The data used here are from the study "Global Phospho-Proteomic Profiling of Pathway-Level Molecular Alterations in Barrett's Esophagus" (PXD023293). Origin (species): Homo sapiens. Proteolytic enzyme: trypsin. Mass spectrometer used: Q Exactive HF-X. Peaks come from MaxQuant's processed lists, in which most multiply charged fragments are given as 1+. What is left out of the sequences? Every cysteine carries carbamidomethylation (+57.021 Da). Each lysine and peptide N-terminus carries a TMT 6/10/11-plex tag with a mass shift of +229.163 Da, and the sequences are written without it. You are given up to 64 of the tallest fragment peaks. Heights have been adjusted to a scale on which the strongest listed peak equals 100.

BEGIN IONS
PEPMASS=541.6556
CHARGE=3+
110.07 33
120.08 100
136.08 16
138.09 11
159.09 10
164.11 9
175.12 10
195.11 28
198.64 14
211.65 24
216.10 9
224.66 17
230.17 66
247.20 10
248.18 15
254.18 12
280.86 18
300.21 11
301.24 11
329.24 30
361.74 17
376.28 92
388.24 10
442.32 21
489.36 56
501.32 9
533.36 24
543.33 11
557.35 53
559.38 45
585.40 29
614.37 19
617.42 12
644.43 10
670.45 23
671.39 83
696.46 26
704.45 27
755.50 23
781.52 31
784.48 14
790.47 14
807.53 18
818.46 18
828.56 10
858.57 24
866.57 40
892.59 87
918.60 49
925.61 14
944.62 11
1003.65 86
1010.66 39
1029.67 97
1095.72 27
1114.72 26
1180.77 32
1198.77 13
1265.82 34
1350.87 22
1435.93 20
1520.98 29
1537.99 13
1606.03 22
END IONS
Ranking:
* VIDNFTSQLK: high
PTMs: only the fixed ones | Theoretical neutral mass: 1621.9445 Da | Precursor error: +0.3 ppm | Backbone bonds with an ion: 9 of 9 | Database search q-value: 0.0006 | From protein: CAP-Gly domain-containing linker protein 1 (CLIP1, P30622) | Position in protein: 758-767 | Observed mass: 1621.945 Da | Order not fixed by the main ion series: none
Ion assignments: 120.08 = imm(F), 230.17 = tag ion, 301.24 = a1, 329.24 = b1, 376.28 = y1, 442.32 = b2, 489.36 = y2, 557.35 = b3, 617.42 = y3, 671.39 = b4, 704.45 = y4, 790.47 = a5, 818.46 = b5